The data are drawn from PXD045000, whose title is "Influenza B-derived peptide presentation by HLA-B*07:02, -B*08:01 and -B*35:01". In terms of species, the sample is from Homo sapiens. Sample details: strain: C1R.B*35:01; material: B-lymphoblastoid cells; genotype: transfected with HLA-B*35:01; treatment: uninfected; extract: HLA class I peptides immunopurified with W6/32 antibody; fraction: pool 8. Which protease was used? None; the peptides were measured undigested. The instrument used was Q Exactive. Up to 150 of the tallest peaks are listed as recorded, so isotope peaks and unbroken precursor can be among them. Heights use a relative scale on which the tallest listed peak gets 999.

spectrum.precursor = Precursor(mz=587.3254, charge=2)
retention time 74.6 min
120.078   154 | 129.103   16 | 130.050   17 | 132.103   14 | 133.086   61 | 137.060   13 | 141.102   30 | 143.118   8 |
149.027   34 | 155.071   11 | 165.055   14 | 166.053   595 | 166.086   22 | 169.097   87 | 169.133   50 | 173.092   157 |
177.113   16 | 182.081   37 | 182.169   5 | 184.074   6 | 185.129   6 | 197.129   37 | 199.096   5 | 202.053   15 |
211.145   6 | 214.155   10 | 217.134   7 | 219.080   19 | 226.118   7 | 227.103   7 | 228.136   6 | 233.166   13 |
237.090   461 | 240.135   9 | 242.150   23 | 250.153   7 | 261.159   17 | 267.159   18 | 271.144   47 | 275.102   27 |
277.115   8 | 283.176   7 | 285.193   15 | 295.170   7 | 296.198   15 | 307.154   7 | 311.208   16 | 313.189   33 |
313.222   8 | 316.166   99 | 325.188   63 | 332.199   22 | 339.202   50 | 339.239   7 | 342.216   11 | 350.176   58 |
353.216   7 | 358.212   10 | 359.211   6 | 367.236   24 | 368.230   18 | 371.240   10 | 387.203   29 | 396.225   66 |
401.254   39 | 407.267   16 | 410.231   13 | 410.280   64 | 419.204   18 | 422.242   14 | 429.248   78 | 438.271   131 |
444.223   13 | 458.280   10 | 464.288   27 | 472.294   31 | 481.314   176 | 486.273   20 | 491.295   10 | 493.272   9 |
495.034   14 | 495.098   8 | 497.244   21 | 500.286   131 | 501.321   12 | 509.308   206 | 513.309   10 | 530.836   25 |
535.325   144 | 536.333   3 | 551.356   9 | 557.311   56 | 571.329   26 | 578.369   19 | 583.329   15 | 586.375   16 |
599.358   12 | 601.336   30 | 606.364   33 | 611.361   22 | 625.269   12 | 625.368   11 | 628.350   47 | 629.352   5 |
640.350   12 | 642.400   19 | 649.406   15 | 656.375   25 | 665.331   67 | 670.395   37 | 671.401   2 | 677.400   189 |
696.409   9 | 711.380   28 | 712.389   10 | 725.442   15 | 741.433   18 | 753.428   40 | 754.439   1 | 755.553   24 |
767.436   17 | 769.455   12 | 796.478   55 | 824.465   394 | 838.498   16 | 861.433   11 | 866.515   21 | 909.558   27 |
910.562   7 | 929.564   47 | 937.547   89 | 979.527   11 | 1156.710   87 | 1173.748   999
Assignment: APVAGLPAFLAM(ox)
Confidence: 99%
PTMs: oxidation on M12
Molecular formula: C55H88N12O14S
Theoretical neutral mass: 1172.6264 Da
Precursor mass error: +8.4 ppm
Share of listed intensity explained: 55%
Backbone bonds with an ion: 9 of 11
Protein: Transmembrane protein 187 (TMEM187, Q14656)
Location: 43-54
Observed mass: 1172.636 Da
Peaks accounted for: 141.102 a2; 166.053 y1; 169.097 b2; 173.092 y2-CH4SO; 219.080 y2-H2O; 228.136 int(VAG); 237.090 y2; 242.150 int(AGL); 250.153 b3-H2O; 311.208 a4; 316.166 int(PAF); 325.188 int(PVAG); 332.199 int(AFL); 339.202 b4; 350.176 y3; 368.230 a5; 396.225 b5; 429.248 int(LPAF); 438.271 int(PVAGL); 481.314 a6; 491.295 b6-H2O; 497.244 y4; 500.286 int(PAFLA); 509.308 b6; 535.325 int(PVAGLP); 536.333 int(PVAGLP) isotope; 578.369 a7; 601.336 y6-CH4SO; 606.364 b7; 649.406 a8; 665.331 y6; 677.400 b8; 796.478 a9; 824.465 b9; 909.558 a10; 910.562 a10 isotope; 937.547 b10